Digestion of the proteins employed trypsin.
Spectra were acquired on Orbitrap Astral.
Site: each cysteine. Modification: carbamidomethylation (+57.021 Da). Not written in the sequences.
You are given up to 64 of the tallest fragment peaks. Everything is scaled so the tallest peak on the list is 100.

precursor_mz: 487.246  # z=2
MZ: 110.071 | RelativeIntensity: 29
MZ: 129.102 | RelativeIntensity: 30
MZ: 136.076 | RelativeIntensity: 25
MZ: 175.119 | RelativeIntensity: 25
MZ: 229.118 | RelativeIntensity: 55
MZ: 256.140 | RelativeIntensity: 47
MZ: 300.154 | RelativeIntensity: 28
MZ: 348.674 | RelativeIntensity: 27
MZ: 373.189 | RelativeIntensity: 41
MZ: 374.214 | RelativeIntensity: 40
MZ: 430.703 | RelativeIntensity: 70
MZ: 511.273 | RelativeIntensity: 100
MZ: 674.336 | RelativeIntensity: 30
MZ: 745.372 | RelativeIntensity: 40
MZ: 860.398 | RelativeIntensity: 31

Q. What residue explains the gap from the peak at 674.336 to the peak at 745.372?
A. The separation is 71.036, consistent with alanine (A) at residue mass 71.037.

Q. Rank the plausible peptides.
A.
- IDAYHQAR - very high

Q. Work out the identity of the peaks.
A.
immonium H: 110.07
immonium Y: 136.08
y1: 175.12
b2: 229.12
y4++: 256.14
b3: 300.15
y6++: 373.19
y3: 374.21
y7++: 430.70
y4: 511.27
y5: 674.34
y6: 745.37
y7: 860.40

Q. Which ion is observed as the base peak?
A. The peak at m/z 511.273 belongs to y4, i.e. the last 4 residues (HQAR), charge 1+.

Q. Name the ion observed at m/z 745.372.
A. m/z 745.372 corresponds to y6, i.e. the last 6 residues (AYHQAR), charge 1+.

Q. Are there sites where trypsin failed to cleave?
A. Missed sites: 0.